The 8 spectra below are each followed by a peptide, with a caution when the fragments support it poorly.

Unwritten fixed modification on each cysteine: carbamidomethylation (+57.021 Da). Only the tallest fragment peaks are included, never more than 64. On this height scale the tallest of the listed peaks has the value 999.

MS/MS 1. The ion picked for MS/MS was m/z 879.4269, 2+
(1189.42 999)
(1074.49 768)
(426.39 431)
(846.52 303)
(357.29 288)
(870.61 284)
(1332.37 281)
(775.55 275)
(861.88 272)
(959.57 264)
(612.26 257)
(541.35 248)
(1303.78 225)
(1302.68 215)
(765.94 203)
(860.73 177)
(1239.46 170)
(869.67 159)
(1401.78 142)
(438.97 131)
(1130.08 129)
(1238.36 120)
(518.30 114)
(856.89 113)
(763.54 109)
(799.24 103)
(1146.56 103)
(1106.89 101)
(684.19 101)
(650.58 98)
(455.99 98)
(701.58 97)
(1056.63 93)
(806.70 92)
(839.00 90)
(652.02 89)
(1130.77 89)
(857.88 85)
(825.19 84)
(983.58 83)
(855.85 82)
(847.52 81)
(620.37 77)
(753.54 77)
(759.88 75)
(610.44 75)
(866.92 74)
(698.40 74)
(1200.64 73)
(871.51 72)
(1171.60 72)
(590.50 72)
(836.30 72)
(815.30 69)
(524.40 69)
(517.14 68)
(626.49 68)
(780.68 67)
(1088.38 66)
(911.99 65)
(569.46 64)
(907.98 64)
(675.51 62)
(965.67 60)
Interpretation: NLEVLN(deam)DIAYAN(deam)GGHR, near certain, 99%
Chemical formula: C75H116N22O27
Precursor error: +0.7 ppm
Bond coverage: 11 of 15
Residues the ladder does not order: N1-L2, G13-R16
Marked peaks: 357.29 = b(3), 426.39 = y(4), 524.40 = y(5)-NH3, 541.35 = y(5), 569.46 = b(5), 612.26 = y(6), 652.02 = y(12)++, 701.58 = y(13)++, 765.94 = y(14)++, 775.55 = y(7), 799.24 = b(7), 846.52 = y(8), 847.52 = y(8) isotope, 870.61 = parent-H2O++, 959.57 = y(9), 965.67 = b(9)-H2O, 983.58 = b(9), 1056.63 = y(10)-H2O, 1074.49 = y(10), 1146.56 = b(10), 1171.60 = y(11)-H2O, 1189.42 = y(11), 1200.64 = b(11)-NH3, 1302.68 = y(12), 1401.78 = y(13)

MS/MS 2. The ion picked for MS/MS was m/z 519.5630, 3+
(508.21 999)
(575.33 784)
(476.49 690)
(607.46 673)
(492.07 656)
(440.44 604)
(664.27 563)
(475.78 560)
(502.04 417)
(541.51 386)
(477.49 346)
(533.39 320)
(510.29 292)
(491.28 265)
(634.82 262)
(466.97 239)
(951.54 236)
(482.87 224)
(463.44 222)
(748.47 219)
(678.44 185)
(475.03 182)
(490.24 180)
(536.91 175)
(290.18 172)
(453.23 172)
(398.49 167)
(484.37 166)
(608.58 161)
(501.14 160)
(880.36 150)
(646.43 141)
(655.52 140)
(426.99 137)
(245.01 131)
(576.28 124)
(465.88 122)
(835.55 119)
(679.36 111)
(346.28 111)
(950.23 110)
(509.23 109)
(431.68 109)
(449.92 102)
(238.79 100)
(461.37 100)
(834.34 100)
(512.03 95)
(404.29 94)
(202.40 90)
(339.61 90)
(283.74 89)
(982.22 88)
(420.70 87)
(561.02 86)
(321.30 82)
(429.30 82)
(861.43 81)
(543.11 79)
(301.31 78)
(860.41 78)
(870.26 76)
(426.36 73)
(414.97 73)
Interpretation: unidentified

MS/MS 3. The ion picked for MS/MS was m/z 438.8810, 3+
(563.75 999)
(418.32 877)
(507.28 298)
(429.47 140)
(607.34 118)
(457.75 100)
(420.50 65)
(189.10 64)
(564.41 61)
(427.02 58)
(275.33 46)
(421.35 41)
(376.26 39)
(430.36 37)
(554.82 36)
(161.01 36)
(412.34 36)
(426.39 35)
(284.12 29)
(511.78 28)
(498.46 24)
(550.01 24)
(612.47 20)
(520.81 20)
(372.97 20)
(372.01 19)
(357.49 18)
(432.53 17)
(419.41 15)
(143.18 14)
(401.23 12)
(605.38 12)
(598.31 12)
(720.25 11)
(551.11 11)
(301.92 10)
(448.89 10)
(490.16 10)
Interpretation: TSLVGHSENN(deam)GAK, very likely, 90%; or TSLVGHSEN(deam)NGAK, long shot, 10%
The fragments leave the site open.
Chemical formula: C53H87N17O22
Precursor error: +0.0 ppm
Bond coverage: 6 of 12
Residues the ladder does not order: H6-N10, G11-K13
Marked peaks for the leading candidate: 161.01 = a(2), 189.10 = b(2), 275.33 = y(3), 284.12 = b(3)-H2O, 429.47 = y(8)++, 457.75 = y(9)++, 507.28 = y(10)++, 511.78 = b(10)-H2O++, 554.82 = y(11)-H2O++, 563.75 = y(11)++, 607.34 = y(12)++

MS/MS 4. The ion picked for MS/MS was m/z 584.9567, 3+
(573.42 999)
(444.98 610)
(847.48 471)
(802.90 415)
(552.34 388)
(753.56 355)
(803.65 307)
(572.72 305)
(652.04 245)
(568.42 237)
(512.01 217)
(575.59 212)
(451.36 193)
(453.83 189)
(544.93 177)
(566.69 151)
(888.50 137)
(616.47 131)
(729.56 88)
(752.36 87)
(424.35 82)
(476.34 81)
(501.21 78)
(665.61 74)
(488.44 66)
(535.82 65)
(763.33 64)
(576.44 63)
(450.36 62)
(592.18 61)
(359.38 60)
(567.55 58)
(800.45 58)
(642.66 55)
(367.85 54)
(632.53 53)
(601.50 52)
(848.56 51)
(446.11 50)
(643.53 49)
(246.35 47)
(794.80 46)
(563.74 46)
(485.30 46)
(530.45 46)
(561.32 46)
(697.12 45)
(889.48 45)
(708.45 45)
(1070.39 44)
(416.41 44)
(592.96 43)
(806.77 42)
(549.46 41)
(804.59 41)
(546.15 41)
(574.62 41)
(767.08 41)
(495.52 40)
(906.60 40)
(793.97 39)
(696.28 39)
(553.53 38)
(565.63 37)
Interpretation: KGFIDN(deam)GNPGSITFER, likely, 70%; or KGFIDNGN(deam)PGSITFER, long shot, 20%
The fragments leave the site open.
Marked peaks for the leading candidate: 424.35 = b(8)++, 444.98 = y(8)-H2O++, 451.36 = y(3), 453.83 = y(8)++, 544.93 = b(11)++, 552.34 = y(4), 553.53 = y(4) isotope, 561.32 = b(5), 601.50 = b(12)++, 652.04 = b(13)++, 665.61 = y(5), 752.36 = y(6), 847.48 = b(8), 848.56 = b(8) isotope, 888.50 = y(8)-H2O, 889.48 = y(8)-H2O isotope, 906.60 = y(8)

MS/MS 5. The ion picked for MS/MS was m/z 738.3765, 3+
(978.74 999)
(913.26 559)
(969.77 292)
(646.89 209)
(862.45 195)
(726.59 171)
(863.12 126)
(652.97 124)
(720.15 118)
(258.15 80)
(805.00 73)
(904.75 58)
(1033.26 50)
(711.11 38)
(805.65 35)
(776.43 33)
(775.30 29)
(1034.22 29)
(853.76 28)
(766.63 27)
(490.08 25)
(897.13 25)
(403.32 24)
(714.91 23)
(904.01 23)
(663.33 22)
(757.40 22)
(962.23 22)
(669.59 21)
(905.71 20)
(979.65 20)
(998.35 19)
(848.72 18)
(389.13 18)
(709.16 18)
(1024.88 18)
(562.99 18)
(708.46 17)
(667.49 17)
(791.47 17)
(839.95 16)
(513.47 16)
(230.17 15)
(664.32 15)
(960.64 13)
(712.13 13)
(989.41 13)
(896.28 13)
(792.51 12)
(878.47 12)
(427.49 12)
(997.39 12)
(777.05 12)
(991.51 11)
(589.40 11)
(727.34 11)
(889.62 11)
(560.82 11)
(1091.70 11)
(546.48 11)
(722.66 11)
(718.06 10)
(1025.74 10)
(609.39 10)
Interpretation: AWMTN(deam)GITNVVGDNTRPPLR, very likely, 95%
Chemical formula: C95H153N29O30S
Precursor error: +0.8 ppm
Bond coverage: 8 of 19
Residues the ladder does not order: N9-R20
Marked peaks: 258.15 = b(2), 490.08 = b(4), 646.89 = y(18)-H2O+++, 652.97 = y(18)+++, 669.59 = y(12)++, 711.11 = y(13)-H2O++, 714.91 = y(19)+++, 720.15 = y(13)++, 757.40 = b(7)-H2O, 775.30 = b(7), 776.43 = y(14)++, 805.00 = y(15)++, 862.45 = y(16)++, 904.01 = y(17)-H2O++, 913.26 = y(17)++, 969.77 = y(18)-H2O++, 978.74 = y(18)++

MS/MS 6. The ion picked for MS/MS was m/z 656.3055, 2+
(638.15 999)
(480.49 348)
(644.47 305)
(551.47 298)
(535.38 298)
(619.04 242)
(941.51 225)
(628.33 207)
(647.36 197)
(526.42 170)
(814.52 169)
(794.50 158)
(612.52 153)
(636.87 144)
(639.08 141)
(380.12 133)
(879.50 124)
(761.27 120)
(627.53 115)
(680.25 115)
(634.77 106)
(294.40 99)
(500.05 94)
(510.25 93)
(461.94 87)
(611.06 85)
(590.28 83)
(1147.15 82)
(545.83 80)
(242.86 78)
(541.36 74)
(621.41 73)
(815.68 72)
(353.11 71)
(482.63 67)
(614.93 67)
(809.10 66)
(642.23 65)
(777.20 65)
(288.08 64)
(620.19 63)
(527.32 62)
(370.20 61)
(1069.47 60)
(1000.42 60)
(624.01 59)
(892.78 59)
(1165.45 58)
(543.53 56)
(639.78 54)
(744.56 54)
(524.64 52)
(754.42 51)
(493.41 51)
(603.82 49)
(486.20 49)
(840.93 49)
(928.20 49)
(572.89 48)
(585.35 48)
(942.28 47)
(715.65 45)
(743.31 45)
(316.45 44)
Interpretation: EIQFNQ(deam)AWM(ox)K, very likely, 90%; or EIQFN(deam)QAWM(ox)K, long shot, 5%
The fragments leave the site open.
Chemical formula: C59H86N14O18S
Precursor error: -0.1 ppm
Bond coverage: 7 of 9
Residues the ladder does not order: E1-I2, M9-K10
Marked peaks for the leading candidate: 294.40 = y(2), 480.49 = y(3), 535.38 = y(8)++, 551.47 = y(4), 647.36 = parent-H2O++, 680.25 = y(5), 744.56 = b(6)-NH3, 761.27 = b(6), 794.50 = y(6), 814.52 = b(7)-H2O, 815.68 = b(7)-H2O isotope, 941.51 = y(7), 1069.47 = y(8)

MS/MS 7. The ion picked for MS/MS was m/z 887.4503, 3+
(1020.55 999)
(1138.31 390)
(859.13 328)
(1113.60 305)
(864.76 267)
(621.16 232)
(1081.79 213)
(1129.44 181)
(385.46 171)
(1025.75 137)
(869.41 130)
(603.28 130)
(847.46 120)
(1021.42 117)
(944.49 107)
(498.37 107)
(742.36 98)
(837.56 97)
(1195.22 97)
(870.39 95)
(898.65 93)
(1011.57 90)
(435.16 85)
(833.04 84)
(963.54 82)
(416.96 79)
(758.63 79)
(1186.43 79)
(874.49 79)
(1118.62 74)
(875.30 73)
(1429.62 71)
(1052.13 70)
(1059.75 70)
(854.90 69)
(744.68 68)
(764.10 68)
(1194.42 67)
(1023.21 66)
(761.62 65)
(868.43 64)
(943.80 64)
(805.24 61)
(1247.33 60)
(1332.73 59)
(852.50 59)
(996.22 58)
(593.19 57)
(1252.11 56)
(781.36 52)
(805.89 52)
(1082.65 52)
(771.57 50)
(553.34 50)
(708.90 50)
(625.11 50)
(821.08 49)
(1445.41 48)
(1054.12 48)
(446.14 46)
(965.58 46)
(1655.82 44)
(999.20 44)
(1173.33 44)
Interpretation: (fo)-NEYWPLISNVADNGYDGLLIIPR, long shot, 35%
Marked peaks: 385.46 = y(3), 435.16 = b(3), 498.37 = y(4), 603.28 = b(4)-H2O, 621.16 = b(4), 708.90 = y(13)++, 758.63 = y(14)++, 859.13 = y(16)++, 944.49 = b(7), 1011.57 = y(19)-H2O++, 1020.55 = y(19)++, 1025.75 = b(18)++, 1059.75 = y(9), 1081.79 = b(19)++, 1113.60 = y(20)++, 1129.44 = b(20)-H2O++, 1138.31 = b(20)++, 1195.22 = b(21)++ or y(21)++

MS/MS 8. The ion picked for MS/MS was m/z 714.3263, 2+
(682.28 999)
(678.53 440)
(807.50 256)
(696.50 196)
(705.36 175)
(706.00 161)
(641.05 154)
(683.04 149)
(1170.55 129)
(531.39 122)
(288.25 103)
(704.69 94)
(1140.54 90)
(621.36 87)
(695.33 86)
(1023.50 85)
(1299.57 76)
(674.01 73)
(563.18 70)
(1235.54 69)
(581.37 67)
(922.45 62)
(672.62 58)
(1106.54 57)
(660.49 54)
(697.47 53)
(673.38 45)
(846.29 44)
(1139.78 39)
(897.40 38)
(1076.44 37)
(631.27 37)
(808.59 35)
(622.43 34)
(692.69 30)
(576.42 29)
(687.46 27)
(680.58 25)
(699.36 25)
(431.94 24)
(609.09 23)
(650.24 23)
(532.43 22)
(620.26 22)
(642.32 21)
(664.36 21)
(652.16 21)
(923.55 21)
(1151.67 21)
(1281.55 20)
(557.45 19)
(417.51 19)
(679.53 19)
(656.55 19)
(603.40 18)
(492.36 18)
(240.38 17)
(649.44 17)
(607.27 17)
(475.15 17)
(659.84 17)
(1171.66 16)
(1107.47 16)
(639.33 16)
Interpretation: KQ(deam)M(ox)TDFENELR, near certain, 99%
Chemical formula: C59H94N16O23S
Precursor error: -1.3 ppm
Bond coverage: 8 of 10
Residues the ladder does not order: N8-E9, L10-R11
Marked peaks: 288.25 = y(2), 531.39 = y(4), 532.43 = y(4) isotope, 621.36 = b(5), 622.43 = b(5) isotope, 642.32 = y(5)-H2O, 660.49 = y(5), 705.36 = parent-H2O++, 807.50 = y(6), 808.59 = y(6) isotope, 897.40 = b(7), 922.45 = y(7), 923.55 = y(7) isotope, 1023.50 = y(8), 1140.54 = b(9), 1170.55 = y(9), 1171.66 = y(9) isotope, 1235.54 = b(10)-H2O, 1299.57 = y(10)

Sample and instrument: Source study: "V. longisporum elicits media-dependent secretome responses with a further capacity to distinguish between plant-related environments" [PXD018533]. Source species: Verticillium longisporum. Supernatant proteins precipitated with TCA/acetone, separated by 12% SDS-PAGE, lanes cut into ten slices, in-gel trypsin digestion; C18 PepMap nano-LC with LTQ Velos Pro MS/MS; Proteome Discoverer Sequest/Mascot search, spectral counting. The proteins underwent trypsin digestion. The instrument was LTQ Orbitrap Velos, and the fragmentation method was CID. Expect fragment mass errors of up to 0.5 m/z.